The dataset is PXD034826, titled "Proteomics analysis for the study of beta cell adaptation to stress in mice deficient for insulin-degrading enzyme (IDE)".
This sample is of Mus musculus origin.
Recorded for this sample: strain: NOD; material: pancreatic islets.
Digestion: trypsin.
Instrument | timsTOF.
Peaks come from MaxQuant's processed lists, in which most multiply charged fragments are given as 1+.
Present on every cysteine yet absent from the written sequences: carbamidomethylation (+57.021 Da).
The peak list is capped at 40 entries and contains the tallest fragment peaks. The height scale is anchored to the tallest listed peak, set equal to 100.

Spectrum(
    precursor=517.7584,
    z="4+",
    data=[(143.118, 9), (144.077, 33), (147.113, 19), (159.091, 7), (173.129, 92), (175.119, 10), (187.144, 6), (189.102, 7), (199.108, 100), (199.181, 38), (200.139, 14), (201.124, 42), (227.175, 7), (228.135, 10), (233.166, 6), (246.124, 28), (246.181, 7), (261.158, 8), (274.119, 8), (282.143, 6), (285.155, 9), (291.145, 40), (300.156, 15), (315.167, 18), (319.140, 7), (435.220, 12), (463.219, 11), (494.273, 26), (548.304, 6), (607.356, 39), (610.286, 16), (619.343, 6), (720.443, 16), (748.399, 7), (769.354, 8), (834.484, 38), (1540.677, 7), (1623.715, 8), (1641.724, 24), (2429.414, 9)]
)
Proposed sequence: LISLTDENALAGNEELTVK, carrying a calcium ion in place of two protons (+37.947 Da) at an undetermined site (about even, 40%); alternatively anything else (about even, 60%)
Precursor neutral mass: 2067.004 Da
Peak identities: 147.113 -> y1 +K, 246.181 -> y2 +V, 1540.677 -> y14, 1641.724 -> y15 +T, 227.175 -> b2 +LI, 1623.715 -> y15-H2O, 199.181 -> a2